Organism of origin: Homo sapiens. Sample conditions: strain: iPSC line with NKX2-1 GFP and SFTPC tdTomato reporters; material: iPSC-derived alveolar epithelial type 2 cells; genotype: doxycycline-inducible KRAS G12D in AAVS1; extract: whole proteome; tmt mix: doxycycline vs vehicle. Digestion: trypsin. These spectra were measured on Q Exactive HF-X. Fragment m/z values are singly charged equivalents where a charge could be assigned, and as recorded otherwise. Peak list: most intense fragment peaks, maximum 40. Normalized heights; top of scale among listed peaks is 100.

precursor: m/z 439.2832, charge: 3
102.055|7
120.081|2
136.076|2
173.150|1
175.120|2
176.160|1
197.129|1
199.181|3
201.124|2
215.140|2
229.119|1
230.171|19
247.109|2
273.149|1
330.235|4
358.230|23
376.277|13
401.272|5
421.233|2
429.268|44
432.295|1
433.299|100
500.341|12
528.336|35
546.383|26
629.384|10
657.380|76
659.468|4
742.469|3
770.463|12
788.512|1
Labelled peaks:
y1 +K[TMT6plex] 376.277
y2 +G 433.299
y3 +L 546.383
y4 +L 659.468
y4^2+ 330.235
y5 +E 788.512
b1 +[TMT6plex]-Q 358.230
b2 +A 429.268
b3 +V 528.336
b4 +E 657.380
b5 +L 770.463
a2 401.272
a3 500.341
a4 629.384
a5 742.469
int(VE-CO) 201.124
int(VE) 229.119
E immonium 102.055
whole tag 230.171
Top hit: [TMT6plex]-QAVELLGK[TMT6plex] (0.99)
Theoretical neutral mass: 1314.8277 Da
Precursor error: +0.1 ppm
Bonds covered: 7 of 7
Protein: Gamma-soluble NSF attachment protein (NAPG, Q99747)
Neutral mass: 1314.828 Da
Stretches of unproven order: none